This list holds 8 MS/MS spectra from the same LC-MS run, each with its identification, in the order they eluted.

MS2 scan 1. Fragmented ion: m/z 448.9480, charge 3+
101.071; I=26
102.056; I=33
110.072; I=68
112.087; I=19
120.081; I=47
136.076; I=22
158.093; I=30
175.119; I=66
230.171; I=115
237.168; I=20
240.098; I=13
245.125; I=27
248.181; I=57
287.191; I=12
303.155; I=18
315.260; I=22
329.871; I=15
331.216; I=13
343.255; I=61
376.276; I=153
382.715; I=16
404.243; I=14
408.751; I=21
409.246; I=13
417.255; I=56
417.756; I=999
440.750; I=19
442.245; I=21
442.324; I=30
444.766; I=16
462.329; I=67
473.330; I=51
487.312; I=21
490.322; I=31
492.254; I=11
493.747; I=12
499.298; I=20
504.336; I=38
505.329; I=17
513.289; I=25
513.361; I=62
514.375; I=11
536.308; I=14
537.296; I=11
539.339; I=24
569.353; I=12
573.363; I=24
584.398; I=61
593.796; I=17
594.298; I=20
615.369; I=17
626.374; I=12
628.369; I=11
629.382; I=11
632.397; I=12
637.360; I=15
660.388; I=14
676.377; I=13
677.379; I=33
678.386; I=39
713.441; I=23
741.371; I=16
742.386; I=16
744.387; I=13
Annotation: 376.276 -> y1; 230.171 -> tag ion; 513.361 -> b3; 343.255 -> b1; 584.398 -> b4; 504.336 -> y2; 102.056 -> immonium E; 442.324 -> b2; 101.071 -> immonium Q; 713.441 -> b5; 315.260 -> a1; 487.312 -> y2-17; 615.369 -> y3-17; 632.397 -> y3
Possible peptides:
* [TMT6plex]-LVAAEQQK[TMT6plex]	99%
Elemental formula: C54[13C]8H107N13[15N]2O17
Error: +3.2 ppm
Share of listed intensity explained: 24%
Bonds covered: 7 of 7
Order taken from the database: none

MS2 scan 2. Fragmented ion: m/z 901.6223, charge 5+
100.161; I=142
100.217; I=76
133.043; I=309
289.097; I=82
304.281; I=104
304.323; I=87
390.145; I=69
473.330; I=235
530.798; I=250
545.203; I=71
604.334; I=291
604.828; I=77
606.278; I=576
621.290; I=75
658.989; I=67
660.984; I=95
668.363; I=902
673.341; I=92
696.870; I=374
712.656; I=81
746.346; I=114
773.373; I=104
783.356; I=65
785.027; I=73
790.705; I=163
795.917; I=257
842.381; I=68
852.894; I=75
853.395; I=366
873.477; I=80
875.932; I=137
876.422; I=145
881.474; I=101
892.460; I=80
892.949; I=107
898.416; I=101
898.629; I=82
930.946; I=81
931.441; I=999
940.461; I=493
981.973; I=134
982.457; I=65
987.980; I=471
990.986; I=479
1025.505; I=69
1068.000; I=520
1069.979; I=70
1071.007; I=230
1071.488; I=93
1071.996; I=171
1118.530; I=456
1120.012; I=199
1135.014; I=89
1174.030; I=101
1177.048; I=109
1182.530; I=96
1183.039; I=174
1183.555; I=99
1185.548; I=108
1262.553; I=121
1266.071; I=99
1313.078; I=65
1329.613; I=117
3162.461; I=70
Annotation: 931.441 -> y13(2+); 668.363 -> b7(2+); 606.278 -> b3; 1068.000 -> y15(2+); 940.461 -> b12(2+); 990.986 -> b13(2+); 987.980 -> y14(2+); 1118.530 -> y16(2+); 696.870 -> b8(2+); 853.395 -> y11(2+); 133.043 -> immonium C(cam); 604.334 -> b6(2+); 795.917 -> b10(2+); 530.798 -> b5(2+); 1071.007 -> b14(2+); 1183.039 -> y17(2+) isotope; 875.932 -> b11(2+); 981.973 -> b13-18(2+); 1262.553 -> y18(2+); 1177.048 -> b16-17(2+); 1185.548 -> b16(2+); 773.373 -> y10(2+); 1174.030 -> y17-17(2+); 1182.530 -> y17(2+); 673.341 -> y8(2+); 1135.014 -> b15(2+); 289.097 -> internal C[Carbamidomethyl]Q; 621.290 -> y13(3+); 390.145 -> internal TC[Carbamidomethyl]Q; 658.989 -> y14(3+); 1313.078 -> y19(2+); 982.457 -> b13-17(2+)
Possible peptides:
* [TMT6plex]-C[Carbamidomethyl]TDPK[TMT6plex]FQGPTC[Carbamidomethyl]ETC[Carbamidomethyl]QTC[Carbamidomethyl]LGVC[Carbamidomethyl]AEHK[TMT6plex]EC[Carbamidomethyl]VQC[Carbamidomethyl]R	99%
Elemental formula: C175[13C]12H302N51[15N]3O60S7
Error: +3.4 ppm
Share of listed intensity explained: 72%
Bonds covered: 17 of 30
Order taken from the database: C1-D3, P4-K5, P9-T10, G19-V20, A22-E23, H24-R31

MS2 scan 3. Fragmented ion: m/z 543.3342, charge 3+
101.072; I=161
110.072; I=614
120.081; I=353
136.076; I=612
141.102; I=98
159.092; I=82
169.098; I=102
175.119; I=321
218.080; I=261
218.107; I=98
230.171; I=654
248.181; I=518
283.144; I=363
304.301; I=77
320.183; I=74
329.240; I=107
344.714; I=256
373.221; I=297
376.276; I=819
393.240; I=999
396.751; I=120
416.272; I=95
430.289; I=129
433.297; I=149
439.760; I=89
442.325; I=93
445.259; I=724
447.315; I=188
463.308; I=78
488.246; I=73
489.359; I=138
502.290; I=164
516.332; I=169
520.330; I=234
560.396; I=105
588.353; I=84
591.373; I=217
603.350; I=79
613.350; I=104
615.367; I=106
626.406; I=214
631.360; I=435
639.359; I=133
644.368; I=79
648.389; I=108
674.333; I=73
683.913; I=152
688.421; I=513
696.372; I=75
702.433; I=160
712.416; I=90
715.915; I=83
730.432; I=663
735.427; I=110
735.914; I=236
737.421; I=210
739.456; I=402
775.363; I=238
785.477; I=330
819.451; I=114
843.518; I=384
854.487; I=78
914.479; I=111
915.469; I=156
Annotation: 393.240 -> y6(2+); 376.276 -> y1; 730.432 -> b5; 230.171 -> tag ion; 688.421 -> y5; 631.360 -> b4; 843.518 -> b6; 785.477 -> y6; 344.714 -> y5(2+); 520.330 -> y3; 591.373 -> y4; 516.332 -> a3; 702.433 -> a5; 433.297 -> y2; 430.289 -> b2; 613.350 -> b4-18; 416.272 -> y2-17; 712.416 -> b5-18
Possible peptides:
* [TMT6plex]-TVNSVLPPASGK[TMT6plex]	98%
Elemental formula: C67[13C]8H128N16[15N]2O21
Error: +6.0 ppm
Share of listed intensity explained: 42%
Bonds covered: 9 of 11
Order taken from the database: T1-V2, N3-S4

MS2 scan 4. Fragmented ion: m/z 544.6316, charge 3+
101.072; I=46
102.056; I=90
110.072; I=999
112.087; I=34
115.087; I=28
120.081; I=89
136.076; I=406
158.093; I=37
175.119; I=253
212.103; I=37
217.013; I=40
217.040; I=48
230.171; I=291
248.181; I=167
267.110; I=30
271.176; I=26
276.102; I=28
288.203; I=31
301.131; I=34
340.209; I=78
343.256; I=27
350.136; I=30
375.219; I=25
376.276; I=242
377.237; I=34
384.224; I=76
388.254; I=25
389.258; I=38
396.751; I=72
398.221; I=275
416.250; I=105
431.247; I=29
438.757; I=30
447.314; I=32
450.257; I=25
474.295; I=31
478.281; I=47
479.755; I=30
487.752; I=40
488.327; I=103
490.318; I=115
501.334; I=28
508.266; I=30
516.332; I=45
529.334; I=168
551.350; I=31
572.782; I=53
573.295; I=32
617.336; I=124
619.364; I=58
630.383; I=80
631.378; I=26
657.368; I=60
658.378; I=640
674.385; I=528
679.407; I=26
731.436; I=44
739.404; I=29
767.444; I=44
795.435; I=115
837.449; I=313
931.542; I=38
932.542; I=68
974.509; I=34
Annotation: 110.072 -> immonium H; 658.378 -> b3; 674.385 -> y6; 136.076 -> immonium Y; 837.449 -> y7; 230.171 -> tag ion; 398.221 -> b4(2+); 175.119 -> y1; 529.334 -> b2; 795.435 -> b4; 416.250 -> b1; 488.327 -> y4; 102.056 -> immonium E; 630.383 -> a3; 572.782 -> b7(2+); 767.444 -> a4; 487.752 -> y8(2+); 389.258 -> y3; 158.093 -> y1-17; 301.131 -> internal HY; 974.509 -> y8; 112.087 -> immonium R-17; 288.203 -> y2; 350.136 -> internal YGE; 479.755 -> b5(2+); 508.266 -> b6(2+); 267.110 -> internal EH; 501.334 -> a2; 271.176 -> y2-17; 388.254 -> a1
Possible peptides:
* [TMT6plex]-WIEHYGEVTIR	99%
Elemental formula: C73[13C]4H115N18[15N]O20
Error: +3.6 ppm
Share of listed intensity explained: 72%
Bonds covered: 10 of 10
Order taken from the database: none

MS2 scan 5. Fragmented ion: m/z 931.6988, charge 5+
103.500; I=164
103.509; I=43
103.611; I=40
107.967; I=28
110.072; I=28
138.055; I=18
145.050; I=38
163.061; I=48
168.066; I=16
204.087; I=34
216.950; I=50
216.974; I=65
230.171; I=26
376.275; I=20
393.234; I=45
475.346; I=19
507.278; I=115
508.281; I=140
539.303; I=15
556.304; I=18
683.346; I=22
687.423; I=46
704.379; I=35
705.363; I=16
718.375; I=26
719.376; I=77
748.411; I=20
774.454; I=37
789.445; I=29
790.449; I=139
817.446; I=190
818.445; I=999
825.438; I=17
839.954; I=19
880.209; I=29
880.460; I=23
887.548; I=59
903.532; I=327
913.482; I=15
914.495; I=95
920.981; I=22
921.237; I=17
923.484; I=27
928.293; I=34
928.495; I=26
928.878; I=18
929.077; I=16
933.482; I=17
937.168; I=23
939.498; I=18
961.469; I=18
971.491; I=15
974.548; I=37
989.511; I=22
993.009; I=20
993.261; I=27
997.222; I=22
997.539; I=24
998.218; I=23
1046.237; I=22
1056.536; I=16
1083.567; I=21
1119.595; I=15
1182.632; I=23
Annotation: 687.423 -> y4; 774.454 -> y5; 974.548 -> y7; 704.379 -> y11(2+); 928.293 -> precursor-17(5+); 110.072 -> immonium H; 928.495 -> precursor-17(5+) isotope; 230.171 -> tag ion; 1182.632 -> y9; 376.275 -> y1; 475.346 -> y2; 556.304 -> y8(2+); 705.363 -> y18(3+)
Possible peptides:
* [TMT6plex]-HK[TMT6plex]DVAEEISNYRPTIDTLHEQAGALPQAHAESPDVK[TMT6plex]	90%
Elemental formula: C195[13C]12H328N53[15N]3O65
Error: +3.9 ppm
Share of listed intensity explained: 10%
Bonds covered: 9 of 35
Order taken from the database: H1-L18, H19-L25, P26-Q27, A30-E31, P33-D34

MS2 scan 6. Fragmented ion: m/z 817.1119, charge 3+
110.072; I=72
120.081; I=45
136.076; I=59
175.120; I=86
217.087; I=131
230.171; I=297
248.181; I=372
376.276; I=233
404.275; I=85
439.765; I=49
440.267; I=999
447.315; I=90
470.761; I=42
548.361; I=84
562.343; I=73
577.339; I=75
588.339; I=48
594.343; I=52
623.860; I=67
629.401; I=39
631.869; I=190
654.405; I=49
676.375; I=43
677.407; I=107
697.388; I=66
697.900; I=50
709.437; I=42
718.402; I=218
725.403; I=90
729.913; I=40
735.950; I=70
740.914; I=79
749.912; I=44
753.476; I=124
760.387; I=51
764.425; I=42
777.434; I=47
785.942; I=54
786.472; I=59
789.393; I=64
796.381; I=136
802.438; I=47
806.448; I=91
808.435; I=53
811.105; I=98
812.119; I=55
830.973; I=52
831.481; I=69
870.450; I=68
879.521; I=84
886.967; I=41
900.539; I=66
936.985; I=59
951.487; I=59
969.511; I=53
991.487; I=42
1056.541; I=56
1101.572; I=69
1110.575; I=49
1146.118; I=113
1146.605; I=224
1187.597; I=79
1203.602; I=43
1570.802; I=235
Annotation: 440.267 -> b6(2+); 230.171 -> tag ion; 1570.802 -> y12; 376.276 -> y1; 677.407 -> y4; 811.105 -> precursor-18(3+); 806.448 -> y5; 447.315 -> y2; 548.361 -> y3; 879.521 -> b6; 740.914 -> b12(2+); 623.860 -> b10(2+); 697.388 -> b11(2+); 951.487 -> b15(2+); 136.076 -> immonium Y; 1056.541 -> y7; 969.511 -> y6; 588.339 -> b9(2+); 120.081 -> immonium F; 1203.602 -> y8; 886.967 -> b14(2+)
Possible peptides:
* [TMT6plex]-ALRPPDPQAAFSYEETAK[TMT6plex]	99%
Elemental formula: C105[13C]8H175N25[15N]2O33
Error: +3.4 ppm
Share of listed intensity explained: 45%
Bonds covered: 10 of 17
Order taken from the database: A1-D6, P7-A9

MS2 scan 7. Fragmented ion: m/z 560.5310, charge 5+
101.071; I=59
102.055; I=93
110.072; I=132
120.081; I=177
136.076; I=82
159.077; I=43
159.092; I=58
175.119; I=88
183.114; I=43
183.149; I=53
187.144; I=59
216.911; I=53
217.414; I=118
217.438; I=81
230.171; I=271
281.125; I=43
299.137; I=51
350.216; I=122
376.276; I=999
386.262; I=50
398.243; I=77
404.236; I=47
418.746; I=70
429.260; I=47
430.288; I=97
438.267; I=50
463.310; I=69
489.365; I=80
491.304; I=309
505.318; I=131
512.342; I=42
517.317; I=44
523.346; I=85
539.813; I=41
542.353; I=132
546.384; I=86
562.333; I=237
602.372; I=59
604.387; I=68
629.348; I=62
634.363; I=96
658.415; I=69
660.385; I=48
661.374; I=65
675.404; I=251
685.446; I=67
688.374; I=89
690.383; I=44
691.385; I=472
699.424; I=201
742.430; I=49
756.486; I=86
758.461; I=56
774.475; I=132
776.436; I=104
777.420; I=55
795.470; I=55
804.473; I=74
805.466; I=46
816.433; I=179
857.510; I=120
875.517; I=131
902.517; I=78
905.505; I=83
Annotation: 376.276 -> y1; 491.304 -> y2; 230.171 -> tag ion; 816.433 -> b5; 430.288 -> b2; 102.055 -> immonium E; 688.374 -> b4; 902.517 -> y6; 604.387 -> y3; 101.071 -> immonium Q; 299.137 -> internal PSN; 805.466 -> y5; 281.125 -> internal PSN-18
Possible peptides:
* [TMT6plex]-SIEEQLGTEIK[TMT6plex]PIPSNIDK[TMT6plex]	90%
Elemental formula: C116[13C]12H215N26[15N]3O39
Error: +5.0 ppm
Share of listed intensity explained: 33%
Bonds covered: 8 of 18
Order taken from the database: S1-I2, L6-I13, S15-N16

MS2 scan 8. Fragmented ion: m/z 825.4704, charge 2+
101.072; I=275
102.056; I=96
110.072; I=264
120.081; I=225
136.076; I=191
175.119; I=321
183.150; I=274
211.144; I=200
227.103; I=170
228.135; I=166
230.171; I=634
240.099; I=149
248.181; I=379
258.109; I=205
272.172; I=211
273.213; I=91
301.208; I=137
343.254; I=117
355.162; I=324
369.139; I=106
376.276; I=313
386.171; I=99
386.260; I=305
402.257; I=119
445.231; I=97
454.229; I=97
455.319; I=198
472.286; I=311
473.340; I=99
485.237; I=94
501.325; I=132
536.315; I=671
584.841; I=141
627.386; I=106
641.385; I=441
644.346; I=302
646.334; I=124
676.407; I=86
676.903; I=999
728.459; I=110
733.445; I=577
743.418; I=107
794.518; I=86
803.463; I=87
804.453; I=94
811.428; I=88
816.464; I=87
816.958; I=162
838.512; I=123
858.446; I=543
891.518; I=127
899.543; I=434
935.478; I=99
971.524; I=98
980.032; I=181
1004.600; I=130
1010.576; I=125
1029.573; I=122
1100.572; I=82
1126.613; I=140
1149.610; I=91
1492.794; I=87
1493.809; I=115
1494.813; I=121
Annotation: 230.171 -> tag ion; 175.119 -> y1; 136.076 -> immonium Y; 816.958 -> precursor-17(2+); 301.208 -> b1; 501.325 -> b3; 1004.600 -> b7; 891.518 -> b6; 646.334 -> y5; 402.257 -> b2; 728.459 -> b5; 1149.610 -> y9; 273.213 -> a1; 816.464 -> precursor-18(2+)
Possible peptides:
* [TMT6plex]-ATVLNYLPTC[Carbamidomethyl]IR	90%
Elemental formula: C71[13C]4H125N18[15N]O20S
Error: +5.4 ppm
Share of listed intensity explained: 18%
Bonds covered: 7 of 11
Order taken from the database: L4-N5, P8-I11

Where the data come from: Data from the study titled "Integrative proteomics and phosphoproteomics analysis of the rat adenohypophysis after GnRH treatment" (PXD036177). Taxon: Rattus norvegicus. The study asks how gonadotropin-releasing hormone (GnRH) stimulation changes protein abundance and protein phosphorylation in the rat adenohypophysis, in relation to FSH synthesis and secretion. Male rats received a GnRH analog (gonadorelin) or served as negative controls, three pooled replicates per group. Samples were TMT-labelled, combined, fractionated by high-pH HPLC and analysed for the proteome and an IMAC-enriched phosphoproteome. Experimental condition: material: adenohypophysis; multiplexed conditions: negative control and GnRH (gonadorelin) treated. Digestion: trypsin. Instrument and fragmentation method: Q Exactive HF, HCD.